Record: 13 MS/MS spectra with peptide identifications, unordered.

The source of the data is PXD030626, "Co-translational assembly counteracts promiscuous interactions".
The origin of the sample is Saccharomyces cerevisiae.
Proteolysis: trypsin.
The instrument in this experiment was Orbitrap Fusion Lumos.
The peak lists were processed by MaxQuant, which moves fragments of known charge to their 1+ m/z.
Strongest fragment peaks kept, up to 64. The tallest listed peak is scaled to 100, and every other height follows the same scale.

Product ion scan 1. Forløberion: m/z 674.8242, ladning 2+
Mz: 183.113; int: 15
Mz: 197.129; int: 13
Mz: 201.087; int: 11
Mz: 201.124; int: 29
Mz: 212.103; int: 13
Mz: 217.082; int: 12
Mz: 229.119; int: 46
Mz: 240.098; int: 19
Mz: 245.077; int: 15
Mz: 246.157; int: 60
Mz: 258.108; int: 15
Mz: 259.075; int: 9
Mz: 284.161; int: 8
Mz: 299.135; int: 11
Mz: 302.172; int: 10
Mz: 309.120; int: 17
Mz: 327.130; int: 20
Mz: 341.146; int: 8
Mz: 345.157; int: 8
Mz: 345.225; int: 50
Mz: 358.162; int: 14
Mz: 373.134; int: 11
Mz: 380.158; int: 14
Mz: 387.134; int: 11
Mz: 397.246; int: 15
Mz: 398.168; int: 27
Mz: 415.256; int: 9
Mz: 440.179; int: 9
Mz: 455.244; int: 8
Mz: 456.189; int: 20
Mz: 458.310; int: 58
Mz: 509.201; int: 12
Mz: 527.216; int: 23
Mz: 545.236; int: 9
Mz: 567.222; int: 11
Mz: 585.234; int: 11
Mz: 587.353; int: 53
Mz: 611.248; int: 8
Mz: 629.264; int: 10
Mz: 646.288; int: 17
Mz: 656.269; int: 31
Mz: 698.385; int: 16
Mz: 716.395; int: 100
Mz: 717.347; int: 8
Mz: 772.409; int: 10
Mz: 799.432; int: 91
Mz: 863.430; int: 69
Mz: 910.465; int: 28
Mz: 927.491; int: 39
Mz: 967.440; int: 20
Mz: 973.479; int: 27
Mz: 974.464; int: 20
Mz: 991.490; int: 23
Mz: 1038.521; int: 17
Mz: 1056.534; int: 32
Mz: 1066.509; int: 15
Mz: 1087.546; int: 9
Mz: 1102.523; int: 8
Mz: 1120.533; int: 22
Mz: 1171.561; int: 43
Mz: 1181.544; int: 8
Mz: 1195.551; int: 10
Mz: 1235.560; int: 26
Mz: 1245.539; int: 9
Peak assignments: {"y2": 246.157, "y3": 345.225, "y4": 458.310, "y5": 587.353, "y6": 716.395, "y7": 863.430, "y8": 991.490, "y9": 1120.533, "y10": 1235.560, "b2": 229.119, "b3": 358.162, "y6-H2O": 698.385, "y7-CH4SO": 799.432, "y8-CH4SO": 927.491, "y8-H2O": 973.479, "y8-NH3": 974.464, "y9-CH4SO": 1056.534, "y9-H2O": 1102.523, "y10-CH4SO": 1171.561, "a2": 201.124, "int. DE-CO": 217.082, "int. EQ-H2O": 240.098, "int. DE": 245.077, "int. EQ": 258.108, "int. DEQ": 373.134}
Suggested sequence: LDEQM(ox)EELVAR, 0.99
PTMs: oxidation on M5 | Calculated monoisotopic mass: 1347.6340 Da | Organism: Saccharomyces cerevisiae

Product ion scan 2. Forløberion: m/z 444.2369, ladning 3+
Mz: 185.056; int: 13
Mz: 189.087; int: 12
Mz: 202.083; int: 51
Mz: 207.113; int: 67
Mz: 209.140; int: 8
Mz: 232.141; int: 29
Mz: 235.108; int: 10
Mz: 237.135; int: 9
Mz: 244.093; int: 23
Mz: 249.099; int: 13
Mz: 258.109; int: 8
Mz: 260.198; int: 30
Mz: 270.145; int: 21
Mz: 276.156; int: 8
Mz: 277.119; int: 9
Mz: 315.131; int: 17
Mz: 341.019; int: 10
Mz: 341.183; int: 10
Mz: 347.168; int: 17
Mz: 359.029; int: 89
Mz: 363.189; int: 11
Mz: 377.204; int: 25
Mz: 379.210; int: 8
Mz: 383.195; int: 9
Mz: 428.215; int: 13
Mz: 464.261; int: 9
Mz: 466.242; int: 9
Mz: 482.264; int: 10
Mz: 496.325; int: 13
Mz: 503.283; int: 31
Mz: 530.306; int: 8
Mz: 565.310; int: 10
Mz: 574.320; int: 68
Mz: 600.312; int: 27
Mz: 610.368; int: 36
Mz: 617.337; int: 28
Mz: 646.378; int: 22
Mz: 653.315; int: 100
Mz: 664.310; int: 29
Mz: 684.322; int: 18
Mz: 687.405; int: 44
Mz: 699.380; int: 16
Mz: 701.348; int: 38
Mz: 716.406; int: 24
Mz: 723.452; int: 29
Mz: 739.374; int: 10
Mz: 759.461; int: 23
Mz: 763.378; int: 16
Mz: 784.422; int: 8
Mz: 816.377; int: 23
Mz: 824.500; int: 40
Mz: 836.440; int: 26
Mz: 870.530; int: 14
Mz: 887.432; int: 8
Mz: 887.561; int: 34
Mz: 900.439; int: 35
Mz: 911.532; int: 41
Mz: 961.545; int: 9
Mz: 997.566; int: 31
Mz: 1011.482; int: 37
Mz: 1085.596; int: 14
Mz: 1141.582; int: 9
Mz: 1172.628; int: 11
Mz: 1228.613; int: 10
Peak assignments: {"y2": 260.198, "y4": 496.325, "y5": 610.368, "y6": 723.452, "y7": 824.500, "y8": 911.532, "y10": 1085.596, "y11": 1172.628, "b4-H2O": 315.131}
Suggested sequence: SASSSSTINHVLK, 0.99
PTMs: none | Calculated monoisotopic mass: 1329.6888 Da | Organism: Saccharomyces cerevisiae

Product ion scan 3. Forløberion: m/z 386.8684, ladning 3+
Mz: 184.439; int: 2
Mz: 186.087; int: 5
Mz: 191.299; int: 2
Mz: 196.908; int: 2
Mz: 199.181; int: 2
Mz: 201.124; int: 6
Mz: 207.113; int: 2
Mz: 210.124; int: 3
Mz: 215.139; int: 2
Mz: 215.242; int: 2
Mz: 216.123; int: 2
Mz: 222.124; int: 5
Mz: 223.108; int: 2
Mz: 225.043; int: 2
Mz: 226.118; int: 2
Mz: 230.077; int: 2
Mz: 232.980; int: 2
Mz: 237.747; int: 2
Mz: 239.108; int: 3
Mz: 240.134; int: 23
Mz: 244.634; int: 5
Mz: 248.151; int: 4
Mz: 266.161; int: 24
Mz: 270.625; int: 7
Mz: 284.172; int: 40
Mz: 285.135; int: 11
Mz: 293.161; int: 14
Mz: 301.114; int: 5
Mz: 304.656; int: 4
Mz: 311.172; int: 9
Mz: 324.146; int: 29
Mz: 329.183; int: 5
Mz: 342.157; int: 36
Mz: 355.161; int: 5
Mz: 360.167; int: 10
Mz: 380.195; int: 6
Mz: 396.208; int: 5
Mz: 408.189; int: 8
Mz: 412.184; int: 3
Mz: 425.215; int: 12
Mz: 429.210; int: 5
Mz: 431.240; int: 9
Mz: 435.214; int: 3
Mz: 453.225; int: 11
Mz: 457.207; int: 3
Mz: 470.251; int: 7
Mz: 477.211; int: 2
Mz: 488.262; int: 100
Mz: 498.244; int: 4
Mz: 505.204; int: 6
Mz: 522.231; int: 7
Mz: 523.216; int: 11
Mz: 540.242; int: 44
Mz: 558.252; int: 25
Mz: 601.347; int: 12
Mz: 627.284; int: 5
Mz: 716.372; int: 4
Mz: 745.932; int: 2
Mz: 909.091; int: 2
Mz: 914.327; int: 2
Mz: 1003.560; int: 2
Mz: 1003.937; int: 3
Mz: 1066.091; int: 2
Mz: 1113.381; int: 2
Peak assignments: {"y2": 284.172, "y3": 431.240, "y3 2+": 216.123, "y4": 488.262, "y4 2+": 244.634, "y5": 601.347, "y6": 716.372, "b3": 329.183, "b5": 558.252, "y2-H2O": 266.161, "y4-H2O": 470.251, "b2-H2O": 240.134, "b3-H2O": 311.172, "b4-H2O": 425.215, "b5-H2O": 540.242, "b5-H2O 2+": 270.625, "b8-H2O 2+": 429.210, "int. AN": 186.087, "int. ND": 230.077, "int. FH": 285.135, "int. AND": 301.114, "int. GFH": 342.157}
Suggested sequence: EKANDIGFHK, 0.99
PTMs: none | Calculated monoisotopic mass: 1157.5829 Da | Organism: Saccharomyces cerevisiae

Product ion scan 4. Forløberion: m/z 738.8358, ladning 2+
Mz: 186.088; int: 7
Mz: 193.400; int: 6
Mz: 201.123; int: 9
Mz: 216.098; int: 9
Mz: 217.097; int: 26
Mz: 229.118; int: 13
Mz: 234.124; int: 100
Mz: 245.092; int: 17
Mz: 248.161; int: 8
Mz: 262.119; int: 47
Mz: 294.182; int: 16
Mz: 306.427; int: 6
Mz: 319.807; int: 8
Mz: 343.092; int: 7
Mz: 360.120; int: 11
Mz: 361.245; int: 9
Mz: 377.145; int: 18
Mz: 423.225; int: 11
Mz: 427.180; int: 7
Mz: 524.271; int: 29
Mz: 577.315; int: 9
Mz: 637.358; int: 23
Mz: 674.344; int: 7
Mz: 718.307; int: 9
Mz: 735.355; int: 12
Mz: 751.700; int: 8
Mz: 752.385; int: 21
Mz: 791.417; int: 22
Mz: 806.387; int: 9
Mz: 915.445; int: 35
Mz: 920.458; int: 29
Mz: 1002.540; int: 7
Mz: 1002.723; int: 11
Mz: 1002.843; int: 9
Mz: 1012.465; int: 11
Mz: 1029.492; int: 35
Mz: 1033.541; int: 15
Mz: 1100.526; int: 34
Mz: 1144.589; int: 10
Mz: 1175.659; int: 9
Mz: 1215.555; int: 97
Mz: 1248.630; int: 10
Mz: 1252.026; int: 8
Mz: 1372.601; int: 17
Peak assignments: {"y2": 294.182, "y3": 423.225, "y4": 524.271, "y5": 637.358, "y6": 752.385, "y7": 915.445, "y8": 1029.492, "y9": 1100.526, "y10": 1215.555, "b2": 262.119, "b3": 377.145, "y6-NH3": 735.355, "y8-NH3": 1012.465, "b2-NH3": 245.092, "b3-NH3": 360.120, "a2": 234.124, "int. AN": 186.088, "int. DL-CO": 201.123, "int. DL": 229.118}
Suggested sequence: NFDANYDLTEFK, 0.99
PTMs: none | Calculated monoisotopic mass: 1475.6569 Da | Organism: Saccharomyces cerevisiae

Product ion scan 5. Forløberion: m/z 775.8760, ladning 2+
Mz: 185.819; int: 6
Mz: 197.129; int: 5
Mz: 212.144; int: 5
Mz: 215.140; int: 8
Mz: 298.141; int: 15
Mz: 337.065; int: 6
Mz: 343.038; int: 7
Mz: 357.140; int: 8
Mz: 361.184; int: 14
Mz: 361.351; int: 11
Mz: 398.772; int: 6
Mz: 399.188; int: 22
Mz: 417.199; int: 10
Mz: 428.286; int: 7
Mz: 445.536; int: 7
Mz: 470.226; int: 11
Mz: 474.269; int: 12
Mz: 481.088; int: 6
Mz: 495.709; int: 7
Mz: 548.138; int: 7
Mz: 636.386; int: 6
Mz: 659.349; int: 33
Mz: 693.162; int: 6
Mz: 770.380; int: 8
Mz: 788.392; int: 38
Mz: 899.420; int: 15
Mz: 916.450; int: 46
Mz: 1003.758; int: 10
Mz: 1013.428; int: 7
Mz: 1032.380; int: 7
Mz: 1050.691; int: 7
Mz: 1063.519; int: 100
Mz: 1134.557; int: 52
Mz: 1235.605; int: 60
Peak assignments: {"y3": 361.184, "y4": 474.269, "y6": 659.349, "y7": 788.392, "y8": 916.450, "y9": 1063.519, "y10": 1134.557, "y11": 1235.605, "b4": 417.199, "y7-H2O": 770.380, "y8-NH3": 899.420, "b3-H2O": 298.141, "b4-H2O": 399.188, "b5-H2O": 470.226, "int. IT-H2O": 197.129, "int. IT": 215.140}
Suggested sequence: DSITAFQEGQLGER, 0.99
PTMs: none | Calculated monoisotopic mass: 1549.7372 Da | Organism: Saccharomyces cerevisiae

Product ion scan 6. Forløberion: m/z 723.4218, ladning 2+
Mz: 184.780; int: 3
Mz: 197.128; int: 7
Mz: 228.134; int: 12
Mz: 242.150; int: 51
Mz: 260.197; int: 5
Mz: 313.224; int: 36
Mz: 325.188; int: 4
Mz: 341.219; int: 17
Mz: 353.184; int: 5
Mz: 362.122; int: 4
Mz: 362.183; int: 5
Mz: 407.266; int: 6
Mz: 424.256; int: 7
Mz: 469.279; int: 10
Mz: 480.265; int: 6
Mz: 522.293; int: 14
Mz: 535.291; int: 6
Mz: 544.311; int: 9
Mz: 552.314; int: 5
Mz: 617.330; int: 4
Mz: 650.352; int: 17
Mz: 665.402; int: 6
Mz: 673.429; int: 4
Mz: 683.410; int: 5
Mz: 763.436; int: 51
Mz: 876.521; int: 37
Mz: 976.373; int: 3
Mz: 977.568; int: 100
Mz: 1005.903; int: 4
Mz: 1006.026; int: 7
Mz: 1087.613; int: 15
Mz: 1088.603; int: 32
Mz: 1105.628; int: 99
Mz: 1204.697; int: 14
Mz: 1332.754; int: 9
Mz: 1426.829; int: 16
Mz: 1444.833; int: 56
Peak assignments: {"y2": 260.197, "y3": 407.266, "y4": 522.293, "y5": 650.352, "y6": 763.436, "y7": 876.521, "y8": 977.568, "y9": 1105.628, "y10": 1204.697, "y12": 1332.754, "b3": 242.150, "b4": 341.219, "b5": 469.279, "b7": 683.410, "y9-H2O": 1087.613, "y9-NH3": 1088.603, "y9-H2O 2+": 544.311, "b6-H2O": 552.314, "b7-H2O": 665.402, "a4": 313.224, "int. VQ": 228.134}
Suggested sequence: LGAVQTILQDFIK, 0.99
PTMs: none | Calculated monoisotopic mass: 1444.8290 Da | Organism: Saccharomyces cerevisiae

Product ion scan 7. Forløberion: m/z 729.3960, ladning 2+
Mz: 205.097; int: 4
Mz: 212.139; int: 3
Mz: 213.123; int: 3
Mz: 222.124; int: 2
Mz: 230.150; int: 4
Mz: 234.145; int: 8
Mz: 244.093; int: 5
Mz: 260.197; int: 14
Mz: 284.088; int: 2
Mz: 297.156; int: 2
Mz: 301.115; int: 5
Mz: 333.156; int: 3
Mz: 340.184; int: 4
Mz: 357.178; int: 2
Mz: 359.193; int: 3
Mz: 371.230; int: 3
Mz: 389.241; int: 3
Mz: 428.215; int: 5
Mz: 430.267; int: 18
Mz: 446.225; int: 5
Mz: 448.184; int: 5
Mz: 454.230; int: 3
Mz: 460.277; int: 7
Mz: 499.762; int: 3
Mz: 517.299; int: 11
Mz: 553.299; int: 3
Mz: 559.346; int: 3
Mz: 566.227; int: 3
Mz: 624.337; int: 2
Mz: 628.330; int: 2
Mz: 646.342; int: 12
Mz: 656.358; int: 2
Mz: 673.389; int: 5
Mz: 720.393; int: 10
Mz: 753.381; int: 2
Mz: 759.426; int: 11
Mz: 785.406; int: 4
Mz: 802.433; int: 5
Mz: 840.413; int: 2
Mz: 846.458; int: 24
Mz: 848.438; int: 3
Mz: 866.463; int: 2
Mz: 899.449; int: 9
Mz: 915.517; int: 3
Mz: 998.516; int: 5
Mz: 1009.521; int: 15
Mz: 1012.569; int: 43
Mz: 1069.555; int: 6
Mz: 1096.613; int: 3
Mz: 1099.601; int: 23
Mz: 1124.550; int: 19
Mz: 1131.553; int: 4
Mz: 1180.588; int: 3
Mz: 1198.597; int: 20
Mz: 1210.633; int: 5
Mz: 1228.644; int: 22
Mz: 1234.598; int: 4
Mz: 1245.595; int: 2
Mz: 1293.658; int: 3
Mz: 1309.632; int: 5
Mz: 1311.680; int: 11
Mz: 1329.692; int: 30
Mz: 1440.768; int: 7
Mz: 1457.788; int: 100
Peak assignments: {"y2": 260.197, "y3": 389.241, "y4": 460.277, "y5": 559.346, "y6": 673.389, "y7": 802.433, "y8": 915.517, "y9": 1012.569, "y10": 1099.601, "y11": 1228.644, "y12": 1329.692, "b2": 230.150, "b3": 359.193, "b4": 446.225, "b6": 656.358, "b7": 785.406, "b8": 899.449, "b9": 998.516, "b9 2+": 499.762, "b10": 1069.555, "b11": 1198.597, "b12": 1311.680, "y3-H2O": 371.230, "y11-H2O": 1210.633, "b2-H2O": 212.139, "b2-NH3": 213.123, "b4-H2O": 428.215, "b11-H2O": 1180.588, "precursor-H2O 2+": 720.393, "precursor": 1457.788, "int. EN": 244.093, "int. LEN": 357.178, "int. PLEN": 454.230, "int. PLENV": 553.299, "int. PLENVA": 624.337}
Suggested sequence: KTESPLENVAELK, 0.99
PTMs: none | Calculated monoisotopic mass: 1456.7773 Da | Organism: Saccharomyces cerevisiae

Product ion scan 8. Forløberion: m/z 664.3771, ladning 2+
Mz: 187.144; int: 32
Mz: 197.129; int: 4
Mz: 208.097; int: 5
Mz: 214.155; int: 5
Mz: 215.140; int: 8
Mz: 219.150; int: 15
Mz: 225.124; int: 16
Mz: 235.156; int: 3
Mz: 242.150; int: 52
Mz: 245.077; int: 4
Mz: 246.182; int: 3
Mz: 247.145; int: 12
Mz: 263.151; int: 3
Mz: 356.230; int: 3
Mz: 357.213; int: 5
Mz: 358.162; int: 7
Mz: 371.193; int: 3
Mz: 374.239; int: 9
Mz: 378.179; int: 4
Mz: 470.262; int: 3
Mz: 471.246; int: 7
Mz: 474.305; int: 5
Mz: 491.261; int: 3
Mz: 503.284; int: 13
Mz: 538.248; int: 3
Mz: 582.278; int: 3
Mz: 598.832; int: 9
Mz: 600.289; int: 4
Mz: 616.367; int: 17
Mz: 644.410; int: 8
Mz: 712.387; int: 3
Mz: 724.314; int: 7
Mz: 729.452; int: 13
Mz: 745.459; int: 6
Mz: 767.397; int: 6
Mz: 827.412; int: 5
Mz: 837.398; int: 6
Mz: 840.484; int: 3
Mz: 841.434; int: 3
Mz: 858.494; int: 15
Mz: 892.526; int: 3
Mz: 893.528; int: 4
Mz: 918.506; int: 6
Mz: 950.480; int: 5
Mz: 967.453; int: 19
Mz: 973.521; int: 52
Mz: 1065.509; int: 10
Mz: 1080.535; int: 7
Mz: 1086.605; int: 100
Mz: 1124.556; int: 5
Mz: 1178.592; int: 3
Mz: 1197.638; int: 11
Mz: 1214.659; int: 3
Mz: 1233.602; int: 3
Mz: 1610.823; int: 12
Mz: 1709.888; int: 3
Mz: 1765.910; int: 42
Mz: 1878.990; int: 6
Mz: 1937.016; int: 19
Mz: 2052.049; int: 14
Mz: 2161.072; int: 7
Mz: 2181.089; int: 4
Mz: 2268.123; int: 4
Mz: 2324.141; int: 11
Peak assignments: {"y2": 246.182, "y3": 374.239, "y4": 503.284, "y5": 616.367, "y6": 729.452, "y7": 858.494, "y8": 973.521, "y9": 1086.605, "y10": 1214.659, "b2": 242.150, "b4": 470.262, "b6": 712.387, "y3-H2O": 356.230, "y3-NH3": 357.213, "y7-H2O": 840.484, "y10-NH3": 1197.638, "y10-H2O 2+": 598.832, "b2-NH3": 225.124, "b5-NH3": 582.278, "a2": 214.155, "int. DE": 245.077, "int. IDE": 358.162, "int. LEQ": 371.193, "int. IDEL": 471.246}
Suggested sequence: LQIDELLEQVK, 0.99
PTMs: none | Calculated monoisotopic mass: 1326.7395 Da | Organism: Saccharomyces cerevisiae

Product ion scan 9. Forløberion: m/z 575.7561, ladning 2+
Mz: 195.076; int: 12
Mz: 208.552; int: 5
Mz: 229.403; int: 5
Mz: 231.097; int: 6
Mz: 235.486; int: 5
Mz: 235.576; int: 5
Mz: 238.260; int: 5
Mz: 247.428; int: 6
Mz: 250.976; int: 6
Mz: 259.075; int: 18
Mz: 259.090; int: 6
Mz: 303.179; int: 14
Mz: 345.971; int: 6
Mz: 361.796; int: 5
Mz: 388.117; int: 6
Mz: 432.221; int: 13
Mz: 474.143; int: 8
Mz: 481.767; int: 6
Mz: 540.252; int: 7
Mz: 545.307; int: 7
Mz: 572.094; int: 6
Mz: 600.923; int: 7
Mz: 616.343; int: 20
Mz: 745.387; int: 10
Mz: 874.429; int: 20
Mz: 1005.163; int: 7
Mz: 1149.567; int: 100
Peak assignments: {"y2": 303.179, "y3": 432.221, "y4": 545.307, "y5": 616.343, "y6": 745.387, "y7": 874.429, "b2-H2O": 259.075, "b3-H2O": 388.117}
Suggested sequence: EM(ox)EEAIEQR, 0.99
PTMs: oxidation on M2 | Calculated monoisotopic mass: 1149.4972 Da | Organism: Saccharomyces cerevisiae

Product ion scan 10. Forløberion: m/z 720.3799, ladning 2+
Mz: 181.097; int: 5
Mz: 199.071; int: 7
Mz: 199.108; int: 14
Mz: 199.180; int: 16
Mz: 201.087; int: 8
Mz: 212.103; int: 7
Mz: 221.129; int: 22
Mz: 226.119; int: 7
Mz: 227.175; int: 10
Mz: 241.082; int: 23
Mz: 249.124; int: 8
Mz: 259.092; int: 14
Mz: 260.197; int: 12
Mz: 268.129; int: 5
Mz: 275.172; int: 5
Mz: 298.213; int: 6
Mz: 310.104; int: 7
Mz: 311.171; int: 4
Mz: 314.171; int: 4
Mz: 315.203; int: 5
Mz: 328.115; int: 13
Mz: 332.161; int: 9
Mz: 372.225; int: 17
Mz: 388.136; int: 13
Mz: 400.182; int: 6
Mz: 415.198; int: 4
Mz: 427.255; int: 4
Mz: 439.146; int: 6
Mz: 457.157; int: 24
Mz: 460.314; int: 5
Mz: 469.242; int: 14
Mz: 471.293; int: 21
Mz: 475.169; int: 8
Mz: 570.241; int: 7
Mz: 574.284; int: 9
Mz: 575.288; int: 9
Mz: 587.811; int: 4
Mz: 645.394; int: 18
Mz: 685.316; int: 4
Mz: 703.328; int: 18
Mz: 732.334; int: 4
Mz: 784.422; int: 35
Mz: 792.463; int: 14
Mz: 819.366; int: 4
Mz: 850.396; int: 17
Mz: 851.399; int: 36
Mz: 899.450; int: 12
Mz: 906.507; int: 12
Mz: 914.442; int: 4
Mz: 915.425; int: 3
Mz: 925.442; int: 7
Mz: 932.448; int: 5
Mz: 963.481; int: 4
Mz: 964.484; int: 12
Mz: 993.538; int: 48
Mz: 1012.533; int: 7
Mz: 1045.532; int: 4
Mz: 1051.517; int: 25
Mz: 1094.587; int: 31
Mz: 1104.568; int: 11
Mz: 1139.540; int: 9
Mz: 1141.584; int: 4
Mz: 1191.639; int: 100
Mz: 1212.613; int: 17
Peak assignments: {"y2": 260.197, "y4": 460.314, "y6": 645.394, "y7": 792.463, "y8": 906.507, "y9": 993.538, "y10": 1094.587, "y11": 1191.639, "b2": 249.124, "y11-NH3 2+": 587.811, "a2": 221.129, "int. PTSN": 400.182}
Suggested sequence: FTPTSNFGQSIIK, 0.99
PTMs: none | Calculated monoisotopic mass: 1438.7456 Da | Organism: Saccharomyces cerevisiae

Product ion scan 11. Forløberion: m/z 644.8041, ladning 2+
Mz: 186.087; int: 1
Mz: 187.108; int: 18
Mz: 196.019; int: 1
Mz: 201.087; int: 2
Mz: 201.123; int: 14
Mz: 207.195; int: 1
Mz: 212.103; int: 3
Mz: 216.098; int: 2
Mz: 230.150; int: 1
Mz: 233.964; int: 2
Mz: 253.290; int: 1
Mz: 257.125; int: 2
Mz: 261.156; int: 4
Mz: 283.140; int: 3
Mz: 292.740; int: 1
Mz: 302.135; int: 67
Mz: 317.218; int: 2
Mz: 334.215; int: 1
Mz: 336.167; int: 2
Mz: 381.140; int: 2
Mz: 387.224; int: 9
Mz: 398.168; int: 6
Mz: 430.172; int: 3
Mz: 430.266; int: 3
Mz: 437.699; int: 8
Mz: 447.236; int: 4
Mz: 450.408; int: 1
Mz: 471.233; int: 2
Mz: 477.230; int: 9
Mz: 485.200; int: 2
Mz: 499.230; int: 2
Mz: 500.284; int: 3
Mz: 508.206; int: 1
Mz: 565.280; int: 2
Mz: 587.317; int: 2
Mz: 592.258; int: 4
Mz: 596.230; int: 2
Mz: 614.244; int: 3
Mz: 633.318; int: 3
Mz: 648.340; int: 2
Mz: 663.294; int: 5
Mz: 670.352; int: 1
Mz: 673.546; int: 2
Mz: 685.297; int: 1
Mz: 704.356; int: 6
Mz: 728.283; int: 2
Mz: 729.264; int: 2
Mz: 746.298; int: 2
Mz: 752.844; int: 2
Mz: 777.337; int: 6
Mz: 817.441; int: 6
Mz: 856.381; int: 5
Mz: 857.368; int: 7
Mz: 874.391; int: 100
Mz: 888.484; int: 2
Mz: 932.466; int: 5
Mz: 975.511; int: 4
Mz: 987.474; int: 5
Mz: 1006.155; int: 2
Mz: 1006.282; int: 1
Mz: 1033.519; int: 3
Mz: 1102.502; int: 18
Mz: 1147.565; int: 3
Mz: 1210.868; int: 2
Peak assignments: {"y2": 261.156, "y4": 477.230, "y5": 592.258, "y6": 663.294, "y7": 777.337, "y8": 874.391, "y8 2+": 437.699, "y9": 987.474, "y10": 1102.502, "b2": 187.108, "b3": 302.135, "y8-H2O": 856.381, "y8-NH3": 857.368, "int. NA": 186.087, "int. PN": 212.103, "int. PNA": 283.140, "int. PNAD": 398.168, "int. PNADS": 485.200, "int. PNADSE": 614.244}
Suggested sequence: SVDIPNADSENK, 0.99
PTMs: none | Calculated monoisotopic mass: 1287.5943 Da | Organism: Saccharomyces cerevisiae

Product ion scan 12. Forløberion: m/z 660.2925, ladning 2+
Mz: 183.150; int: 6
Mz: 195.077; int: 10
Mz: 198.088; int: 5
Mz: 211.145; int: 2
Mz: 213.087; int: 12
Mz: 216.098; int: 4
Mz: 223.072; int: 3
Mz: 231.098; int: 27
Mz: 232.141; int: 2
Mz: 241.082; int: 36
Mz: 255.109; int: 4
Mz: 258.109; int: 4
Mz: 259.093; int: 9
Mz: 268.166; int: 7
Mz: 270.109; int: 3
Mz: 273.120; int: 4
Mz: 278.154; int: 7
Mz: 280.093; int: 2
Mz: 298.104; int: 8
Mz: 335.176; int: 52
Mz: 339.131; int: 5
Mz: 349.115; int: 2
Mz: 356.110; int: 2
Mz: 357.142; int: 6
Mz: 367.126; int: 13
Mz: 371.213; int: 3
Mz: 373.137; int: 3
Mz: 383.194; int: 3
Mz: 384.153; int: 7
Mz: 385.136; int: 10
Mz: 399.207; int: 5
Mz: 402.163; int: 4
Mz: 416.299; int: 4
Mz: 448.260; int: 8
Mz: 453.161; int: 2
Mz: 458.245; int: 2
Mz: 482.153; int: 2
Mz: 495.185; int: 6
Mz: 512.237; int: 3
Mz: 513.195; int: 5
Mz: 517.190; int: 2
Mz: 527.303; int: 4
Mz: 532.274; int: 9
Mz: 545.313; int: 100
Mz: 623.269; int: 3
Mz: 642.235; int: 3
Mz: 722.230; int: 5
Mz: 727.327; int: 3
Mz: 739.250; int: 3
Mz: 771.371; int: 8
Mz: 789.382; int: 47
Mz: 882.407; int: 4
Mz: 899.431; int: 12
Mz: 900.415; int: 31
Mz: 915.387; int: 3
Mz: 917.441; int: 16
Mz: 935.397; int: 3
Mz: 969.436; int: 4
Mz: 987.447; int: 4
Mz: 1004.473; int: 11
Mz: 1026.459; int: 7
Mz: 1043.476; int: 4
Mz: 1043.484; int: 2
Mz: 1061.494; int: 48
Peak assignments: {"y2": 278.154, "y3": 335.176, "y4": 448.260, "y5": 545.313, "y7": 789.382, "y8": 917.441, "y9": 1004.473, "y10": 1061.494, "b2": 259.093, "y7-H2O": 771.371, "y8-H2O": 899.431, "y8-NH3": 900.415, "y9-NH3": 987.447, "y10-H2O": 1043.484, "b2-H2O": 241.082, "b3-H2O": 298.104, "b4-H2O": 385.136, "b5-H2O": 513.195, "b6-H2O": 642.235, "a2": 231.098, "int. PI-CO": 183.150, "int. SQ-H2O": 198.088, "int. PI": 211.145, "int. DP": 213.087, "int. SQ": 216.098, "int. GSQ-H2O": 255.109, "int. QE": 258.109, "int. PIG": 268.166, "int. GSQ": 273.120, "int. QED": 373.137, "int. DPIG": 383.194, "int. PIGM": 399.207, "int. EGSQ": 402.163}
Suggested sequence: EEGSQEDPIGMK, 0.99
PTMs: none | Calculated monoisotopic mass: 1318.5711 Da | Organism: Saccharomyces cerevisiae

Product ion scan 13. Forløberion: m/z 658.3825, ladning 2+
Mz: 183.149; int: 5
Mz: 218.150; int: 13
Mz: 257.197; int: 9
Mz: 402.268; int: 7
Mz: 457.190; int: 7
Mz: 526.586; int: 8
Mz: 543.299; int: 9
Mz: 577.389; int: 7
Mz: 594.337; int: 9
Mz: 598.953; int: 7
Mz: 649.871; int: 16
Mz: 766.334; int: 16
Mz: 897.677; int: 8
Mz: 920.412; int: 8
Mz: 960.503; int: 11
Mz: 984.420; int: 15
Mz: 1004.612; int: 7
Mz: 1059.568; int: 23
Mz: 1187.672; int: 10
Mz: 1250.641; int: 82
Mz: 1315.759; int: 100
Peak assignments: {"y8": 960.503, "y9": 1059.568, "y10": 1187.672, "y10 2+": 594.337, "b2": 257.197, "precursor-NH3 2+": 649.871, "precursor": 1315.759}
Suggested sequence: KKVEQSLNLEK, 0.90
PTMs: none | Calculated monoisotopic mass: 1314.7507 Da | Organism: Saccharomyces cerevisiae